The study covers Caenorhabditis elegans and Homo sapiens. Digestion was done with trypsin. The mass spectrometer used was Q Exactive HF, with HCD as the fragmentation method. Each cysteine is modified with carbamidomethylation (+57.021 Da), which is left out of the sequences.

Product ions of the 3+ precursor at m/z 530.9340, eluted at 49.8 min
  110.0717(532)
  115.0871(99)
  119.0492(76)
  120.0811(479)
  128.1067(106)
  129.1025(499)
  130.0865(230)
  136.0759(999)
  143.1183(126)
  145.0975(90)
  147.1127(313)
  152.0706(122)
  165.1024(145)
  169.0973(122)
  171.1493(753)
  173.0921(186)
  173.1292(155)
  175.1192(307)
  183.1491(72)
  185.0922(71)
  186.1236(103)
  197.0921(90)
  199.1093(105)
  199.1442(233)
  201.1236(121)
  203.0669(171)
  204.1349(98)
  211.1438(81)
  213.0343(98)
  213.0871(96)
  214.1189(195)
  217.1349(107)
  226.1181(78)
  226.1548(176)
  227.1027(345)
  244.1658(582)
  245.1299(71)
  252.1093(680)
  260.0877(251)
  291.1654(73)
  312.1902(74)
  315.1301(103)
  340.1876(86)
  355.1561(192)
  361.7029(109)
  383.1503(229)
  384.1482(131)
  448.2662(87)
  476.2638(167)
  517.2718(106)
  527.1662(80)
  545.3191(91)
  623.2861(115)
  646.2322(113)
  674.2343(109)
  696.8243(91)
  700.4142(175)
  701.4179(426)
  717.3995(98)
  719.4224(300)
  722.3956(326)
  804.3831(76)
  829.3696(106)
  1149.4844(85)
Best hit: VVFCDGGHPALGHPK (prob. 90%)
Formula: C71H107N21O19S; Precursor mass error: +1.8 ppm; Matched intensity: 41%; Bonds covered: 5 of 14; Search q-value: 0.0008; From protein: Probable NADH dehydrogenase [ubiquinone] iron-sulfur protein 6, mitochondrial (nduf-6, Q19724); Residues: 88-102; Protein's organism: Caenorhabditis elegans
Fragment matches:
- imm. H, 110.07
- imm. F, 120.08
- y1-H2O, 129.10
- y1-NH3, 130.09
- y1, 147.11
- a2, 171.15
- b2, 199.14
- y2-H2O, 226.15
- y2, 244.17
- GGH internal, 252.11
- PALGH internal, 476.26
- y12²⁺, 623.29
- y13²⁺, 696.82
- y7, 719.42